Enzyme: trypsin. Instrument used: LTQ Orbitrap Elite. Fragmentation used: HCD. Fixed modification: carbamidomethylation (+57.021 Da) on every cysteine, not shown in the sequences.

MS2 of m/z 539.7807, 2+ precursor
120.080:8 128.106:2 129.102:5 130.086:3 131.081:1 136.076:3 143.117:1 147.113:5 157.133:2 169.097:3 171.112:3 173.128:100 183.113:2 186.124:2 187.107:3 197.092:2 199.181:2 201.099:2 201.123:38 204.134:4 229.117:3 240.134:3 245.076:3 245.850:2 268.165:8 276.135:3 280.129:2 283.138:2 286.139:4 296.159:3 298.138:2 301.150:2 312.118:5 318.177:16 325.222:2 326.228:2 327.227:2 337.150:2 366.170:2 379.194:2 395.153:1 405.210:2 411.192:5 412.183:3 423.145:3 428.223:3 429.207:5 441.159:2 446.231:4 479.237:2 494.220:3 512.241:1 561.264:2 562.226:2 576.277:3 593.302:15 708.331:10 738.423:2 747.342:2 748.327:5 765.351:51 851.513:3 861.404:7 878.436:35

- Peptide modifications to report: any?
  Nope.

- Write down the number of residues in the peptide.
  10 residues in total.

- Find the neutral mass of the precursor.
  Result 1077.547 Da; calc: (m/z − 1.00728) × 2.

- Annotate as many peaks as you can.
  173.128 (a2); 765.351 (y7); 201.123 (b2); 878.436 (y8); 318.177 (y3); 593.302 (y5); 708.331 (y6); 120.080 (imm F); 861.404 (y8-NH3); 748.327 (y7-NH3); 429.207 (y4-NH3); 147.113 (y1); 129.102 (y1-H2O); 286.139 (internal IGD); 204.134 (y2); 446.231 (y4); 276.135 (internal FQ); 171.112 (internal IG); 428.223 (y4-H2O); 187.107 (y2-NH3); 130.086 (y1-NH3); 576.277 (y5-NH3); 301.150 (y3-NH3); 747.342 (y7-H2O); 183.113 (b2-H2O); 186.124 (y2-H2O); 143.117 (internal IG-CO)

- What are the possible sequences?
  1) SIIGDFQNGK (99%)

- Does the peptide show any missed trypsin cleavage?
  No missed cleavages.

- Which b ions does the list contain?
  b2.